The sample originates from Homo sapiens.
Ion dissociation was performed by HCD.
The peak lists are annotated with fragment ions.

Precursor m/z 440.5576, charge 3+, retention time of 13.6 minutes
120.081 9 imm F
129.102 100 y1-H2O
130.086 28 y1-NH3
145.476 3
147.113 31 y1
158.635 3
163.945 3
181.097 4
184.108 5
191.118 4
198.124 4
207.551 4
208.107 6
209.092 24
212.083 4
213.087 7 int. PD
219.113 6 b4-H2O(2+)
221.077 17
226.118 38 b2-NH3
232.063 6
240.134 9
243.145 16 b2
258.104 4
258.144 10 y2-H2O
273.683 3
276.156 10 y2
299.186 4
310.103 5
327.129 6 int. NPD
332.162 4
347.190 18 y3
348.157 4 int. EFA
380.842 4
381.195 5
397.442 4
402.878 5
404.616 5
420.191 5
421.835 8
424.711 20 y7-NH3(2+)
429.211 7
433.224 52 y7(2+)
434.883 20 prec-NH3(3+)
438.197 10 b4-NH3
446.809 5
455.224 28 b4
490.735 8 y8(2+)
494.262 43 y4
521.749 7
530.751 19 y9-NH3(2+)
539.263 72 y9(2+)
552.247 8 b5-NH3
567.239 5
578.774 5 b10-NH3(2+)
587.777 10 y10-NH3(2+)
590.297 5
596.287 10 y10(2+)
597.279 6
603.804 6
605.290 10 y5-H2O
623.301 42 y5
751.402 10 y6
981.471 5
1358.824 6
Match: KNPDNKEFAEK 99%
Mods: none | Monoisotopic mass: 1318.6517 Da | Error: -0.6 ppm | Explained intensity: 76% | Cleavages seen: 10 of 10 | Protein match: DnaJ homolog subfamily B member 2 (DNAJB2, P25686) | Protein positions: 34-44 | Observed mass: 1318.651 Da | Order not shown by the fragments: none